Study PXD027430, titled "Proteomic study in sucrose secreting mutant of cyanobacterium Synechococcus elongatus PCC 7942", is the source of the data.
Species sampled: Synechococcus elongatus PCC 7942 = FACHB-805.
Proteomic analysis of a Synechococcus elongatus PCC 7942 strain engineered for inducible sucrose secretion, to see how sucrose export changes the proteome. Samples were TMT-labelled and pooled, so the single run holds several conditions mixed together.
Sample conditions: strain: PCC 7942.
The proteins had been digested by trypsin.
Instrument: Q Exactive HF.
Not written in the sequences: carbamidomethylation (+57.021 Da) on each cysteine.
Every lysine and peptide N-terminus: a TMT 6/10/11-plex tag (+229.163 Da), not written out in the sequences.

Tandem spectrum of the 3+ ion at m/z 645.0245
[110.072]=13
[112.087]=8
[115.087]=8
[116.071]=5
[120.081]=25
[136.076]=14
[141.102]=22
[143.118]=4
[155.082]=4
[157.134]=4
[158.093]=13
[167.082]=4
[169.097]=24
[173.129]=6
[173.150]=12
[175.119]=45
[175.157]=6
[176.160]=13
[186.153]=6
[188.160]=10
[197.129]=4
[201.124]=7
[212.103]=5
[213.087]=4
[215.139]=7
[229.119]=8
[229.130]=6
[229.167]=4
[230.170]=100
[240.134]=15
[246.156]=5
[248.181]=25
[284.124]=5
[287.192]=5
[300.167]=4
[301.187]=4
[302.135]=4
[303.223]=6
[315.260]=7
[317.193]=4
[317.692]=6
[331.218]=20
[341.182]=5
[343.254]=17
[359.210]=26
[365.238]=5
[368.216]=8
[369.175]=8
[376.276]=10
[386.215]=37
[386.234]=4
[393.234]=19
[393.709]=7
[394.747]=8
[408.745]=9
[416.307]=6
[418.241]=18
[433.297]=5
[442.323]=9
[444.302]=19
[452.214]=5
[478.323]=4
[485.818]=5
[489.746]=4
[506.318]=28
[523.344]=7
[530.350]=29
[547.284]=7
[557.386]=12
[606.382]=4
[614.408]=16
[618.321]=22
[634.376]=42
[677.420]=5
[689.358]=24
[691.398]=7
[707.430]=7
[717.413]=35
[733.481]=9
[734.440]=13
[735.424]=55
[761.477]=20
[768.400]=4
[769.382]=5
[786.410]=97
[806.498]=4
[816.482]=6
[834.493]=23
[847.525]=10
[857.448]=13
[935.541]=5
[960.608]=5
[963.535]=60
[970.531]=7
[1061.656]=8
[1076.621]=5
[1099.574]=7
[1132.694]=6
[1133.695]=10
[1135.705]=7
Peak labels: 175.119 -> y1 +R, 246.156 -> y2 +A, 317.193 -> y3 +A, 418.241 -> y4 +T, 547.284 -> y5 +E, 618.321 -> y6 +A, 689.358 -> y7 +A, 786.410 -> y8 +P, 393.709 -> y8²⁺, 857.448 -> y9 +A, 970.531 -> y10 +L, 1099.574 -> y11 +E, 393.234 -> b1 +Y, 506.318 -> b2 +L, 634.376 -> b3 +Q, 735.424 -> b4 +T, 834.493 -> b5 +V, 963.535 -> b6 +E, 1076.621 -> b7 +L, 158.093 -> y1-NH3, 229.130 -> y2-NH3, 300.167 -> y3-NH3, 768.400 -> y8-H2O, 769.382 -> y8-NH3, 717.413 -> b4-H2O, 816.482 -> b5-H2O, 365.238 -> a1, 478.323 -> a2, 606.382 -> a3, 707.430 -> a4, 806.498 -> a5, 935.541 -> a6, 141.102 -> internal AP-CO, 169.097 -> internal AP, 173.129 -> internal TV-CO, 201.124 -> internal TV, 229.119 -> internal VE, 240.134 -> internal APA, 284.124 -> internal AET-H2O, 302.135 -> internal AET, 369.175 -> internal PAAE, 112.087 -> Imm-R-NH3, 136.076 -> Imm-Y, 230.170 -> whole tag
Ranked matches:
1. YLQTVELAPAAETAAR, high, 99%
Mods: only the fixed ones; Chemical formula: C83[13C]4H142N21[15N]O27; Theoretical neutral mass: 1932.0519 Da; Precursor mass error: -0.1 ppm; Explained intensity: 59%; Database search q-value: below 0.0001; Order taken from the database: none